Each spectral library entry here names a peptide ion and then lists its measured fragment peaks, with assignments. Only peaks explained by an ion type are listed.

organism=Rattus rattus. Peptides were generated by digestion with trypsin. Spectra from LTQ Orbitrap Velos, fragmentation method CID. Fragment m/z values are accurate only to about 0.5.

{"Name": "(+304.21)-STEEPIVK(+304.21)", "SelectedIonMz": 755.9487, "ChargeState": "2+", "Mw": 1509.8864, "ms2": [[1120.8, 17, "y7 iso1"], [1119.8, 28, "y7"], [1061.7, 37, "b7 iso1"], [1060.7, 85, "b7"], [1042.6, 16, "b7-18"], [1018.8, 14, "y6"], [962.6, 24, "b6 iso1"], [961.6, 48, "b6"], [933.6, 14, "a6"], [890.6, 14, "y5 iso1"], [889.7, 28, "y5"], [871.7, 24, "y5-18"], [761.7, 19, "y4 iso1"], [760.7, 60, "y4"], [623.4, 16, "b3 iso1"], [622.4, 76, "b3"], [604.4, 23, "b3-18"], [594.4, 12, "a3"], [550.4, 43, "y2"], [475.4, 14, "b2-18"], [452.4, 14, "y1 iso1"], [451.4, 100, "y1"], [392.4, 27, "b1"]]}
Confidence: very strong, 99%

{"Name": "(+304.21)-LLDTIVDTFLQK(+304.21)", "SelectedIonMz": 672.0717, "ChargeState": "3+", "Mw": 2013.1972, "ms2": [[1437.0, 2, "b10 iso1"], [1435.9, 2, "b10"], [1323.8, 3, "b9 iso1"], [1322.8, 8, "b9"], [1304.8, 2, "b9-18"], [1176.8, 5, "b8 iso1"], [1175.7, 9, "b8"], [1158.7, 15, "b8-18 iso1"], [1157.7, 35, "b8-18"], [1075.8, 3, "b7 iso1"], [1074.7, 7, "b7"], [1056.8, 2, "y6 iso1"], [1055.7, 4, "y6"], [1037.7, 3, "y6-18"], [960.8, 6, "b6 iso1"], [959.7, 19, "b6"], [940.8, 3, "y5"], [861.6, 9, "b5 iso1"], [860.7, 39, "b5"], [840.7, 3, "y4 iso1"], [839.6, 8, "y4"], [747.5, 8, "b4"], [729.5, 4, "b4-18"], [718.7, 17, "b10^2"], [709.6, 2, "b10-18^2"], [693.6, 10, "y3 iso1"], [692.5, 61, "y3"], [646.5, 5, "b3"], [588.5, 37, "b8^2"], [580.5, 9, "y2 iso1"], [579.5, 100, "y2"], [563.4, 6, "y2-17 iso1"], [562.4, 38, "y2-17"], [561.4, 14, "y2-18"], [538.1, 2, "b7^2"], [531.4, 7, "b2"], [480.4, 19, "b6^2"], [452.4, 7, "y1 iso1"], [451.4, 60, "y1"], [420.4, 2, "y4^2"], [418.3, 5, "b1"], [290.4, 3, "y2^2"]]}
Confidence: very strong, 99%